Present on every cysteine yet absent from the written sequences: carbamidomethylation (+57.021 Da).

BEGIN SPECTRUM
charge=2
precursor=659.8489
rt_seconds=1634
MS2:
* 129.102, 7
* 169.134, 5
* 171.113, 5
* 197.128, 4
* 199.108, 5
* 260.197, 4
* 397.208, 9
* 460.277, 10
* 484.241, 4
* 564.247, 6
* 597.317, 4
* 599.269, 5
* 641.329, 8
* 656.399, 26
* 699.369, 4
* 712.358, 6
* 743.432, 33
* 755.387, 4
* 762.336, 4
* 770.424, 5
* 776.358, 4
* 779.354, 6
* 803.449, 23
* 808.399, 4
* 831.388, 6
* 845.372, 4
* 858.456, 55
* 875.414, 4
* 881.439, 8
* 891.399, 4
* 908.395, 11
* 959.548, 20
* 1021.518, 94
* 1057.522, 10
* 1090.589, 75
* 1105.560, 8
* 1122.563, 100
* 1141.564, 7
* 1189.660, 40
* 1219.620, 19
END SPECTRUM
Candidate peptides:
- VPTYDSPVAEIK | very high, 99%
Modified residues: none; Molecular formula: C60H95N13O20; Share of listed intensity explained: 57%; Bonds covered: 8 of 11; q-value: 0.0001; Source protein: Plant heme peroxidase family profile domain-containing protein (CHLRE_05g233900v5, A8JG56); Location: 230-241; Precursor neutral mass: 1317.683 Da
Assigned peaks: 260.20 = y2; 460.28 = y4; 656.40 = y6; 743.43 = y7; 858.46 = y8; 1021.52 = y9; 1122.56 = y10; 1219.62 = y11; 197.13 = b2; 129.10 = y1-H2O; 169.13 = a2; 171.11 = VA internal; 199.11 = PT internal; 397.21 = PVAE internal

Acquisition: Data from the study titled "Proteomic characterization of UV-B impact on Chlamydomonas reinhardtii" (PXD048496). Organism of origin: Chlamydomonas reinhardtii. Recorded for this sample: material: cells, membrane-enriched pellet; treatment: control (UV-B blocked); time: 16 h; medium: High Salt Medium. Enzyme: trypsin. The measurements were made on Q Exactive HF.